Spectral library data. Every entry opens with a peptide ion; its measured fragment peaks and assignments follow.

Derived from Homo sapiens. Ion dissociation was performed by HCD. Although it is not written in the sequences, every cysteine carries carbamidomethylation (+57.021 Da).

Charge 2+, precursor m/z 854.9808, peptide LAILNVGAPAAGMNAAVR
* 101.072: 7
* 110.072: 12
* 120.081: 14
* 129.103: 25
* 130.087: 5
* 136.076: 13
* 138.055: 3
* 141.102: 3 internal-AP-CO
* 147.113: 8
* 157.134: 10 a_2+
* 159.092: 3
* 169.098: 3 internal-AP
* 169.134: 3
* 173.129: 30
* 175.119: 18 y_1+
* 185.129: 22 b_2+
* 201.124: 12
* 214.119: 3 internal-NV
* 216.098: 3
* 221.377: 21
* 227.103: 3
* 227.176: 3 internal-IL
* 228.135: 9 internal-LN
* 242.150: 3 internal-AAV
* 253.191: 6
* 268.166: 22
* 286.177: 15
* 298.213: 30 b_3+
* 305.023: 6
* 327.202: 6 internal-LNV
* 341.219: 7 internal-ILN
* 342.177: 3 internal-NVGA
* 367.235: 13
* 383.300: 3
* 395.229: 3
* 398.240: 8
* 412.257: 11 internal-AILN
* 438.234: 3
* 440.287: 3 internal-ILNV
* 462.272: 7
* 479.250: 3 y_10++
* 480.319: 3
* 494.296: 8
* 508.313: 9 b_5-NH3+
* 509.273: 3
* 511.325: 8
* 525.340: 6 b_5+
* 607.381: 6 b_6-NH3+
* 622.358: 3
* 624.409: 5 b_6+
* 639.382: 3
* 662.315: 4
* 662.820: 5
* 718.367: 9 y_7+
* 789.411: 6 y_8+
* 957.495: 100 y_10+
* 1028.533: 13 y_11+
* 1085.554: 83 y_12+
* 1184.621: 18 y_13+
* 1259.628: 10
* 1260.624: 10
* 1298.666: 22 y_14+
* 1323.633: 12
* 1411.749: 3 y_15+
Chance of being right: 0.99

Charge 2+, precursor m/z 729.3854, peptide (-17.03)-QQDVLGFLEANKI
* 120.081: 12 imm(F)
* 127.148: 4
* 129.066: 4
* 129.102: 20
* 133.086: 48
* 136.076: 6
* 173.129: 7
* 177.112: 15
* 183.113: 4
* 185.166: 5
* 187.108: 21
* 201.124: 6
* 206.432: 4
* 212.104: 4 a_2+
* 226.118: 13
* 240.098: 28 b_2+
* 243.134: 8 internal-LE
* 243.145: 15 internal-NK
* 248.823: 4
* 260.197: 12 y_2+
* 270.182: 5 internal-VLG
* 278.441: 4
* 297.157: 5
* 318.182: 8 internal-LGF
* 338.099: 9 b_3-NH3+
* 355.125: 100 b_3+
* 374.240: 8 y_3+
* 408.189: 9
* 426.199: 66 a_4+
* 428.251: 8 y_4-NH3+
* 429.216: 3
* 445.278: 9 y_4+
* 447.226: 6 internal-GFLE
* 454.193: 33 b_4+
* 485.076: 4
* 498.748: 4
* 518.263: 4
* 521.276: 6
* 539.284: 8 a_5+
* 557.294: 4 y_5-NH3+
* 567.279: 9 b_5+
* 574.323: 8 y_5+
* 624.301: 10 b_6+
* 631.348: 6
* 670.378: 4 y_6-NH3+
* 687.408: 13 y_6+
* 722.743: 4
* 732.566: 4
* 736.020: 4
* 747.191: 4
* 750.971: 4
* 781.342: 5
* 834.485: 4 y_7+
* 874.475: 8 y_8-NH3+
* 891.496: 27 y_8+
* 934.730: 5
* 959.903: 3
* 965.917: 3
* 987.564: 7 y_9-NH3+
* 1004.576: 14 y_9+
* 1049.739: 6
* 1102.363: 4
* 1138.260: 4
* 1147.545: 4
Chance of being right: 0.99

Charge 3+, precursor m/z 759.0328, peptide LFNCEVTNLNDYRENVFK
* 101.072: 21
* 104.054: 8
* 110.072: 16
* 120.081: 100 imm(F)
* 129.103: 36 y_1-H2O+
* 130.087: 15 y_1-NH3+
* 132.077: 15
* 136.076: 31 imm(Y)
* 147.113: 31 y_1+
* 159.092: 11
* 171.113: 8
* 175.119: 19
* 185.165: 9
* 199.181: 41
* 201.124: 17 internal-VT
* 221.336: 20
* 227.176: 13
* 229.119: 11 internal-EV
* 233.165: 84 a_2+
* 242.151: 10
* 261.160: 29 b_2+
* 262.119: 10 internal-FN
* 275.082: 25 internal-NC
* 290.081: 10 internal-CE
* 294.182: 31 y_2+
* 299.063: 22
* 325.068: 9
* 359.029: 9
* 375.204: 9 b_3+
* 404.125: 18 internal-NCE
* 415.037: 8
* 478.255: 9 y_7++
* 554.213: 8
* 628.349: 12
* 677.343: 8
* 706.350: 9 y_11++
* 706.853: 9 y_11++ iso1
* 735.388: 11
* 756.878: 50 y_12++
* 806.413: 40 y_13++
* 838.921: 11
* 850.412: 12
* 861.944: 13
* 870.932: 25 y_14++
* 873.455: 10
* 895.959: 9
* 950.950: 29 y_15++
* 955.505: 16 y_7+
* 959.985: 10
* 960.996: 15
* 962.482: 34
* 974.507: 15
* 999.458: 11 y_16-NH3++
* 1007.972: 35 y_16++
* 1015.503: 13
* 1024.512: 9
* 1027.513: 8
* 1033.517: 19
* 1091.555: 8
* 1184.573: 14 y_9+
* 1200.669: 10
* 1219.602: 11
* 1411.698: 10 y_11+
* 1512.747: 14 y_12+
Chance of being right: 0.99

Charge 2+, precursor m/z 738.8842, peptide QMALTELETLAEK
* 120.081: 8
* 129.102: 12 y_1-H2O+
* 130.086: 7 y_1-NH3+
* 136.075: 4
* 147.113: 12 y_1+
* 167.081: 22
* 184.108: 29
* 185.164: 8
* 197.128: 5 internal-LT-H2O
* 213.159: 7
* 214.100: 13
* 215.138: 8 internal-LT
* 227.102: 5
* 231.097: 7 internal-TE
* 232.111: 22 a_2+
* 242.095: 16 b_2-H2O+
* 243.079: 7 b_2-NH3+
* 258.144: 10 y_2-H2O+
* 260.106: 25 b_2+
* 268.165: 5 internal-ALT-H2O
* 276.155: 10 y_2+
* 286.121: 5
* 286.174: 4 internal-ALT
* 313.132: 17 b_3-H2O+
* 314.115: 17 b_3-NH3+
* 326.170: 5 internal-LTE-H2O
* 331.143: 35 b_3+
* 344.180: 6 internal-LTE
* 347.191: 20 y_3+
* 398.219: 4
* 399.205: 11
* 415.217: 4 internal-ALTE
* 426.215: 11 b_4-H2O+
* 427.199: 9 b_4-NH3+
* 444.224: 4 b_4+
* 460.277: 12 y_4+
* 510.236: 14
* 528.243: 12 b_5-NH3+
* 561.323: 23 y_5+
* 639.266: 7
* 656.309: 7 b_6-H2O+
* 669.341: 5
* 690.365: 23 y_6+
* 720.872: 7
* 721.365: 12
* 729.876: 88 p-H2O++
* 758.394: 5
* 769.382: 4 b_7-H2O+
* 770.374: 4 b_7-NH3+
* 803.449: 41 y_7+
* 853.460: 5
* 887.934: 5
* 898.429: 5 b_8-H2O+
* 903.476: 4
* 914.475: 6 y_8-H2O+
* 932.490: 47 y_8+
* 981.469: 6
* 999.480: 8 b_9-H2O+
* 1033.538: 100 y_9+
* 1116.589: 10
* 1146.621: 32 y_10+
* 1183.590: 5 b_11-H2O+
* 1217.659: 54 y_11+
* 1312.650: 6 b_12-H2O+
Chance of being right: 0.99

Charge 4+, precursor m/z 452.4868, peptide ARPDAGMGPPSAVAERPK
* 113.071: 4
* 127.086: 20 internal-GP-CO
* 129.102: 7 y_1-H2O+
* 155.081: 13 internal-GP
* 157.096: 3 internal-PS-CO
* 161.073: 3 internal-GM-CO
* 171.149: 15
* 175.118: 3
* 185.091: 5 internal-PS
* 189.068: 3 internal-GM
* 199.143: 7
* 211.119: 7 b_2-NH3+
* 213.085: 3 internal-PD
* 228.145: 5 b_2+
* 238.117: 3
* 242.136: 5
* 244.165: 4 y_2+
* 256.131: 8 b_5++
* 272.170: 3
* 284.644: 6 b_6++
* 300.676: 3 y_5++
* 312.165: 7
* 314.170: 8
* 327.201: 3
* 336.167: 3
* 350.168: 4 b_7++
* 351.201: 12 y_10+++
* 353.181: 4 internal-PPSA
* 355.197: 3 internal-PSAV
* 378.675: 4 b_8++
* 392.192: 3
* 400.267: 4 y_3+
* 410.201: 2
* 413.722: 3
* 429.246: 5 y_8++
* 440.224: 21 b_4+
* 462.250: 6
* 472.250: 3
* 477.281: 14
* 477.771: 42 y_9++
* 511.260: 13 b_5+
* 517.291: 5 y_10-H2O++
* 526.298: 58 y_10++
* 529.309: 8 y_4+
* 540.287: 7 a_6+
* 550.272: 3 b_6-H2O+
* 554.808: 35 y_11++
* 568.282: 100 b_6+
* 590.366: 9
* 600.344: 33 y_5+
* 620.333: 3 y_12++
* 625.304: 3
* 671.329: 10 a_7+
* 699.319: 11 b_7+
* 699.415: 16 y_6+
* 704.359: 3
* 705.390: 31
* 711.372: 3
* 728.351: 4 a_8+
* 756.343: 22 b_8+
* 770.449: 17 y_7+
* 826.438: 3
* 857.482: 18 y_8+
* 954.534: 44 y_9+
Chance of being right: 0.99